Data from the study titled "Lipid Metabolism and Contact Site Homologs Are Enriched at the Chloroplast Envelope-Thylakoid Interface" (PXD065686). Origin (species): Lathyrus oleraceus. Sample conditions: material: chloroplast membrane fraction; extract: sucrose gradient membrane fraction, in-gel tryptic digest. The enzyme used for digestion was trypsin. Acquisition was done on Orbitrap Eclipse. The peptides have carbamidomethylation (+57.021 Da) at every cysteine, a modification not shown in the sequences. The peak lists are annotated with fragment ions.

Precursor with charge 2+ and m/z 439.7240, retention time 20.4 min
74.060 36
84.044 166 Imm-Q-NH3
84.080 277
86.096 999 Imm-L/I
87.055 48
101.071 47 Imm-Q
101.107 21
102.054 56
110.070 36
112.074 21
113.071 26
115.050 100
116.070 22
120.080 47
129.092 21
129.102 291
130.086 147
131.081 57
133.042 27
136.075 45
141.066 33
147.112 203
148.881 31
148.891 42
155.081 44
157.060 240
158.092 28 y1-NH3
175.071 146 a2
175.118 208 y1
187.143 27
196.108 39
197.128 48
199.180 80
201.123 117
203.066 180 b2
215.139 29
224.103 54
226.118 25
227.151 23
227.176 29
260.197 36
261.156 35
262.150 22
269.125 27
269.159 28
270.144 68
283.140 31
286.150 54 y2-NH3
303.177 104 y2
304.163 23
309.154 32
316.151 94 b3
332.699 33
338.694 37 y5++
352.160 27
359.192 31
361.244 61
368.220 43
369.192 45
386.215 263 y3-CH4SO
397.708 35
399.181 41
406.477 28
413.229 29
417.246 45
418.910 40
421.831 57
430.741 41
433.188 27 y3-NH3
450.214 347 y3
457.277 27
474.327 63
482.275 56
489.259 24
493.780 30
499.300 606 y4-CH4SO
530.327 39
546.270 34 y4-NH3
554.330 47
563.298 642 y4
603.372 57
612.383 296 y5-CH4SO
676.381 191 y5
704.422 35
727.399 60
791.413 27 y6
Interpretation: SDILM[Oxidation]QR (confident, 99%)
PTMs: oxidation on M5 | Chemical formula: C35H63N11O13S | Calculated mass: 877.4328 Da | Precursor mass error: +0.8 ppm | Explained intensity: 55% | Bond coverage: 6 of 6
Likely co-fragmented peptide: M[Oxidation]GKPGQTEITLK, charge 3, m/z 440.24; its peaks: y1 (147.112) | y2 (260.197) | y3 (361.244) | y4 (474.327) | y5 (603.372) | y6 (704.422)